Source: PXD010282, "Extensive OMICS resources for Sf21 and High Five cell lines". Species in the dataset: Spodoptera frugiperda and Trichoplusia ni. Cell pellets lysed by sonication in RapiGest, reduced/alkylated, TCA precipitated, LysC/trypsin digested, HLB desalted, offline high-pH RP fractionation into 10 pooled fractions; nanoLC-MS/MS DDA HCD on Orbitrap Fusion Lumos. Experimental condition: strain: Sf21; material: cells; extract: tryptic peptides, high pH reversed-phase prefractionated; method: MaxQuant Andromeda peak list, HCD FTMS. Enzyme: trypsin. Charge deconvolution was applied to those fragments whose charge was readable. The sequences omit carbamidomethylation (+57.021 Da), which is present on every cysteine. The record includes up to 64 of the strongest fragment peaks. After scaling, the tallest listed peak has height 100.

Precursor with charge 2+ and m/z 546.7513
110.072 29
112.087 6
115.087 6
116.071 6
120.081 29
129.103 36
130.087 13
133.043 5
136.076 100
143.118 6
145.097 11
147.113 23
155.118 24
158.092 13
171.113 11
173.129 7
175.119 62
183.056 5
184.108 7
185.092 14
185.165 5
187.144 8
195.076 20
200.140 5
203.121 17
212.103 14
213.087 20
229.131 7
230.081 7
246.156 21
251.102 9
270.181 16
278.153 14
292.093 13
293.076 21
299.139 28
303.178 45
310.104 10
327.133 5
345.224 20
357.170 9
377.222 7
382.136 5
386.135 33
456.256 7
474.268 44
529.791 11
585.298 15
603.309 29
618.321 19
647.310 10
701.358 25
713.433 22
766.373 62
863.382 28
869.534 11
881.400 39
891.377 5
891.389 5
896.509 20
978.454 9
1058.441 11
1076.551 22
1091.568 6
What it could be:
#1 NPDYEEVAR	almost certain, 99%
Modifications: none | Formula: C46H69N13O18 | Intensity explained: 46% | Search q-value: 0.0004 | Precursor neutral mass: 1091.488 Da
Assigned peaks:
136.076 → Y immonium
175.119 → y1
766.373 → y6
474.268 → y4
881.400 → y7
603.309 → y5
246.156 → y2
345.224 → y3
195.076 → b2-NH3
213.087 → PD internal
585.298 → y5-H2O
185.092 → PD-CO internal
212.103 → b2
158.092 → y1-NH3
171.113 → VA internal
310.104 → b3-NH3
978.454 → y8
229.131 → y2-NH3
184.108 → a2
456.256 → y4-H2O
112.087 → R-NH3 immonium
143.118 → VA-CO internal
327.133 → b3